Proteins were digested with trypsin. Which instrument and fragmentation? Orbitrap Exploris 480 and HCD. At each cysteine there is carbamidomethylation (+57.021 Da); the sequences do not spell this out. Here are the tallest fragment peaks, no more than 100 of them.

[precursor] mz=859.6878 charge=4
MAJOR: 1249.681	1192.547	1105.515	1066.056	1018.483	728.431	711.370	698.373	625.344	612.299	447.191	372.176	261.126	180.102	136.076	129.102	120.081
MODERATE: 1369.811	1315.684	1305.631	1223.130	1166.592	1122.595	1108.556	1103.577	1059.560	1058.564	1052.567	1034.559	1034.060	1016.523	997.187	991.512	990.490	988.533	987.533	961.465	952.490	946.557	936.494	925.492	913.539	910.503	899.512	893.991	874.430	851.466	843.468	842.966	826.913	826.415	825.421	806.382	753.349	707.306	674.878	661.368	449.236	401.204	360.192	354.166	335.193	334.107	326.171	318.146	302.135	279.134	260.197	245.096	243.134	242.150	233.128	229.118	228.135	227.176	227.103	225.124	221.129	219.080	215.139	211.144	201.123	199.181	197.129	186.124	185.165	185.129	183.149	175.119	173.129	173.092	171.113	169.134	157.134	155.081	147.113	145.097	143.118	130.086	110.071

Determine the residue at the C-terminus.
Lysine [K].

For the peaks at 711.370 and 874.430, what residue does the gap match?
The gap amounts to 163.060; the matching residue is tyrosine (Y) at residue mass 163.063.

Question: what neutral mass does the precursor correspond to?
3434.722 Da, found by subtracting 1.00728 from the m/z and multiplying the difference by 4.

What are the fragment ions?
147.113 -> y1 +K; 335.193 -> y3 +ST; 449.236 -> y4 +N; 225.124 -> y4²⁺; 612.299 -> y5 +Y; 711.370 -> y6 +V; 874.430 -> y7 +Y; 961.465 -> y8 +S; 1018.483 -> y9 +G; 1105.515 -> y10 +S; 1192.547 -> y11 +S; 1305.631 -> y12 +L; 1166.592 -> y21²⁺; 1223.130 -> y22²⁺ +L; 1315.684 -> y24²⁺ +GK; 997.187 -> y27³⁺ +PYV; 261.126 -> b2 +IM(+15.99); 447.191 -> b4 +AD; 707.306 -> b6 +PY; 806.382 -> b7 +V; 1016.523 -> b18²⁺; 1066.056 -> b19²⁺ +V; 1122.595 -> b20²⁺ +L; 129.102 -> y1-H2O; 130.086 -> y1-NH3; 197.129 -> b2-CH4SO; 334.107 -> internal-M(+15.99)AD; 360.192 -> internal-PYV; 120.081 -> immonium F; 136.076 -> immonium Y

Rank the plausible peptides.
IM(+15.99)ADPYVGKLAFFRVYSGVLSSGSYVYNSTK, probability 0.99

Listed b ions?
b2, b4, b6, b7, b18, b19 and b20.